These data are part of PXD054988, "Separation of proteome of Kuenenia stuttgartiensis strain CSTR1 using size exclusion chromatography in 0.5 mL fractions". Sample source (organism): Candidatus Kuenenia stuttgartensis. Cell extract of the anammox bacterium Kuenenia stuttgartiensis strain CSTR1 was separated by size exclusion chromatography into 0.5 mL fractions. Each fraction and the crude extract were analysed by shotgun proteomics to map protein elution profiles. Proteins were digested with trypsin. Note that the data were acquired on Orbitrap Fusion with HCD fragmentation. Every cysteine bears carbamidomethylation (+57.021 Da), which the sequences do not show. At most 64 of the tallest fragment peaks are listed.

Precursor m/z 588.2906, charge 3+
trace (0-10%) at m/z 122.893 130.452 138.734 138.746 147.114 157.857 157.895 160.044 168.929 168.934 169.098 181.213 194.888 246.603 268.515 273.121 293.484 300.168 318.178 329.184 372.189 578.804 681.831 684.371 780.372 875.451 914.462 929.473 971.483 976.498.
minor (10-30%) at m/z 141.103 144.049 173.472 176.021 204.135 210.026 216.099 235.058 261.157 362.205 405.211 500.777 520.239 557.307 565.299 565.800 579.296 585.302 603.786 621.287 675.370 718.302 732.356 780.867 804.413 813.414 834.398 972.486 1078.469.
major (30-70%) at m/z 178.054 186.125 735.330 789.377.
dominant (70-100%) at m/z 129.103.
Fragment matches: 147.11: y1, 204.14: y2, 318.18: y3, 405.21: y4, 520.24: y5, 621.29: y6, 735.33: y7, 834.40: y8, 1078.47: y10, 603.79: y11++, 681.83: y13++, 732.36: y14++, 789.38: y15++, 186.13: b2, 300.17: b3, 557.31: b6, 929.47: b9, 780.37: b15++, 129.10: y1-H2O, 718.30: y7-NH3, 780.87: y15-NH3++, 169.10: b2-NH3, 273.12: internal-NTG
Likeliest peptide: GKNTGVKDEVNTDSNGK (confidence 99%)
Modified residues: none
Monoisotopic mass: 1761.8493 Da
Precursor mass error: +0.4 ppm
Explained intensity: 50%
Cleavages seen: 13 of 16
Protein: Carboxypeptidase regulatory-like domain-containing protein (KsCSTR_27390, A0A6G7GRA5)
Observed mass: 1761.850 Da
Stretches of unproven order: G1-K2, G5-V6, D8-E9
Further peaks fit a co-eluting peptide: QATAEEITNAK, 2+, precursor 588.30. Ions: 372.19: b4, 675.37: y6, 804.41: y7, 875.45: y8, 976.50: y9